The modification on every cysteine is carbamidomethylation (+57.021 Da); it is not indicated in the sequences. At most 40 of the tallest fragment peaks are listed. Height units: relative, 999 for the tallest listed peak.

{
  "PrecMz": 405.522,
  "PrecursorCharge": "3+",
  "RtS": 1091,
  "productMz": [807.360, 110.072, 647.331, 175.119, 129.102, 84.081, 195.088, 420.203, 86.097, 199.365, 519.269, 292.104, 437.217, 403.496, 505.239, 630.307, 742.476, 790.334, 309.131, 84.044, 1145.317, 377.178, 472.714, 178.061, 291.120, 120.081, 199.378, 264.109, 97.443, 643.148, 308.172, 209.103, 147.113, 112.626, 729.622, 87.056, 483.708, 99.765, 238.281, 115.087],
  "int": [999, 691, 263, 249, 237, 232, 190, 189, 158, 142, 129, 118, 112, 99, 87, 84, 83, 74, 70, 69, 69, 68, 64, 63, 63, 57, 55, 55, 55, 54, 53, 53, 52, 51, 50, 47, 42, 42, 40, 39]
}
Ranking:
- VNGHCQVNMR [0.99]
Chemical formula: C47H79N19O15S2; Theoretical neutral mass: 1213.5444 Da; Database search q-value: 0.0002; Observed mass: 1213.544 Da; Residues the ladder does not order: V1-G3, N8-M9
Labelled peaks: 807.360 is y6; 110.072 is Imm-H; 647.331 is y5; 175.119 is y1; 195.088 is int GH; 420.203 is y3; 519.269 is y4; 630.307 is y5-17; 790.334 is y6-17; 309.131 is int NGH; 84.044 is Imm-Q-17; 472.714 is y7^2; 87.056 is Imm-N

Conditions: The sample was sourced from Schistosoma mansoni. Sample conditions: material: esophageal fragment; time: adult, 45 days after mouse infection. The proteins underwent trypsin digestion.